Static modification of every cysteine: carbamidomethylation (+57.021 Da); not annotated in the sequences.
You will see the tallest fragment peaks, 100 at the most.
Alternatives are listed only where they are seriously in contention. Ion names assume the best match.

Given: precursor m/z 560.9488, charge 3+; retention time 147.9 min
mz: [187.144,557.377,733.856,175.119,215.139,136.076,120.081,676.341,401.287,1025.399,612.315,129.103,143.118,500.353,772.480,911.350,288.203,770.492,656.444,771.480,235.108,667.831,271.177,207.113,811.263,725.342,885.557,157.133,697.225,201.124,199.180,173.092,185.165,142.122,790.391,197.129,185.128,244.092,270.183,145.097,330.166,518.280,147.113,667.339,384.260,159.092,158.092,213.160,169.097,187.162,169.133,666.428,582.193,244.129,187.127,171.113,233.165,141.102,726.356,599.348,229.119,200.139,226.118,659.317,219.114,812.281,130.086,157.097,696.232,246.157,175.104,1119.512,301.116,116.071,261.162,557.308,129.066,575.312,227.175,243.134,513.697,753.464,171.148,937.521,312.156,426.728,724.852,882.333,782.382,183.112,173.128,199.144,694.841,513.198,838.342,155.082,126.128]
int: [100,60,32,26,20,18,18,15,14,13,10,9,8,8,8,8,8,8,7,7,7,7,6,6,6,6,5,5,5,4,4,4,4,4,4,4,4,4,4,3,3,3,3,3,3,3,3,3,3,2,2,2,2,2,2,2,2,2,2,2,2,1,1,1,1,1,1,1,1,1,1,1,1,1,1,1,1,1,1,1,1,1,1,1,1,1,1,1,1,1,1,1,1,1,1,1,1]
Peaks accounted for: 175.119 = y1 | 288.203 = y2 | 401.287 = y3 | 500.353 = y4 | 557.377 = y5 | 656.444 = y6 | 770.492 = y7 | 518.280 = y10^2+ | 612.315 = y12^2+ | 676.341 = y13^2+ | 733.856 = y14^2+ | 790.391 = y15^2+ | 215.139 = b2 | 330.166 = b3 | 911.350 = b9 | 1025.399 = b10 | 158.092 = y1-NH3 | 271.177 = y2-NH3 | 384.260 = y3-NH3 | 753.464 = y7-NH3 | 667.339 = y13-H2O^2+ | 667.831 = y13-NH3^2+ | 724.852 = y14-H2O^2+ | 725.342 = y14-NH3^2+ | 197.129 = b2-H2O | 312.156 = b3-H2O | 187.144 = a2 | 129.066 = int AG | 129.103 = int VG-CO | 157.097 = int VG | 185.165 = int VL-CO | 199.180 = int LL-CO | 201.124 = int LD-CO | 213.160 = int VL | 227.175 = int LL | 229.119 = int LD | 244.092 = int DQ | 270.183 = int GVL | 301.116 = int DQG
What it could be:
  TLDQGMAGDNVGVLLR plus a sodium ion in place of a proton (+21.982 Da), site not determined - 90%
Measured neutral mass: 1679.825 Da

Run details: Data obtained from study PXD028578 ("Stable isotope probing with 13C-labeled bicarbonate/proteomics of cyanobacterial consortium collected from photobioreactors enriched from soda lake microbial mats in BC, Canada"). The sample: organism: cyanobacterial consortium (Candidatus Phormidium alkaliphilum with heterotrophic bacteria); material: cell pellet; treatment: 13C-bicarbonate (2% 13C); setting: stirred photobioreactor, 16:8 h light:dark. The enzyme used for digestion was trypsin. Instrument used: Q Exactive. Fragmentation used: HCD.